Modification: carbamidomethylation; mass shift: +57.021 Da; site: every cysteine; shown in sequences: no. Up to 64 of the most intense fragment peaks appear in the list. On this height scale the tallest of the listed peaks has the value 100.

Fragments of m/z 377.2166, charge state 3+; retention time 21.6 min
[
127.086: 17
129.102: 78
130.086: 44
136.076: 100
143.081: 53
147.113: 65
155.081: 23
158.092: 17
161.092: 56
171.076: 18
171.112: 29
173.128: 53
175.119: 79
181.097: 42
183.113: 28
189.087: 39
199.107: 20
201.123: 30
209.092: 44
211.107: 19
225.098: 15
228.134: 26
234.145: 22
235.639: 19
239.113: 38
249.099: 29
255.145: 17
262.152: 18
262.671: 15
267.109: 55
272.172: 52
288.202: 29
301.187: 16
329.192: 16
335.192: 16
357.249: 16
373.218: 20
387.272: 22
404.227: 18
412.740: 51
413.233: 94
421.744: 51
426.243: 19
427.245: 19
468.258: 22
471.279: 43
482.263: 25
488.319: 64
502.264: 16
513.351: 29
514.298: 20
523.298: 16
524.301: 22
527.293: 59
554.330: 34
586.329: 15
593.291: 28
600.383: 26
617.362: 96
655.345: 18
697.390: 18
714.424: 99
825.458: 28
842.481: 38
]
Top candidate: STVQNSRPIK - 99%
PTMs: none | Calculated mass: 1128.6251 Da | Error: +2.5 ppm | Explained intensity: 34% | Bond coverage: 7 of 9 | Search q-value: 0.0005 | Protein: DnaJ homolog subfamily C member 1 (DNAJC1, Q96KC8) | Residues the ladder does not order: S1-T2, P8-I9
Identified fragments: 147.113 -> y1; 357.249 -> y3; 513.351 -> y4; 600.383 -> y5; 714.424 -> y6; 842.481 -> y7; 421.744 -> y7 2+; 471.279 -> y8 2+; 189.087 -> b2; 129.102 -> y1-H2O; 130.086 -> y1-NH3; 825.458 -> y7-NH3; 412.740 -> y7-H2O 2+; 413.233 -> y7-NH3 2+; 171.076 -> b2-H2O; 161.092 -> a2

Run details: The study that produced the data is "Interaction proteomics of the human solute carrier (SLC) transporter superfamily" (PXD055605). In terms of species, the sample is from Homo sapiens. Doxycycline-induced (1 µg/mL, 24 h) tagged SLC in HEK 293 cells; NP-40 lysis, StrepTactin pulldown, SDS elution, SP3 trypsin/Lys-C digestion, C18 stage-tip; label-free nano-LC-MS/MS on Q Exactive with 50 cm C18 column. Digestion protease: trypsin. Fragmentation by HCD; spectra measured on Q Exactive.